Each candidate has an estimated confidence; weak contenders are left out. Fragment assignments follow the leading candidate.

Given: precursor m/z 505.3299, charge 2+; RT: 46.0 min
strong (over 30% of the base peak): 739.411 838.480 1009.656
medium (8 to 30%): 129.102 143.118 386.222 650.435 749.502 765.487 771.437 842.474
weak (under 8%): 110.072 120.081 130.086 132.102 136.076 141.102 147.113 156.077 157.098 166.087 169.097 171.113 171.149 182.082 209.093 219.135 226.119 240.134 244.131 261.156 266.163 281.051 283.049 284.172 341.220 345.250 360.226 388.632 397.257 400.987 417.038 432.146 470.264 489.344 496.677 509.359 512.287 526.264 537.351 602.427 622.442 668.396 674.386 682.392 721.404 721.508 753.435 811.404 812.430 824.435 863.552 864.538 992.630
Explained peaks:
1009.66 p
749.50 b7
650.44 b6
129.10 y1-H2O
721.51 a7
537.35 b5
261.16 y2
863.55 b8
147.11 y1
130.09 y1-NH3
622.44 a6
360.23 y3
509.36 a5
244.13 y2-NH3
Putative peptide: RVPLAIVNK
Confidence: strong
Formula: C46H84N14O11; Intensity explained: 40%; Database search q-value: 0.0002
Likely co-fragmented peptide: AVVGGLDIHK (2+, m/z 504.80): b2 171.11, y2 284.17, y3 397.26, y4 512.29, y6 682.39, y7 739.41, y8 838.48

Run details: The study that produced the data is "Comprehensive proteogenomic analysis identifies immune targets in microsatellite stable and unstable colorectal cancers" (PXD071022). Taxon: Homo sapiens. The sample: material: primary tumor tissue (colon); clinical group: colorectal adenocarcinoma; extract: HLA class I peptides (W6/32 immunoprecipitation). No protease was added before measurement. Instrument for these spectra: Orbitrap Ascend.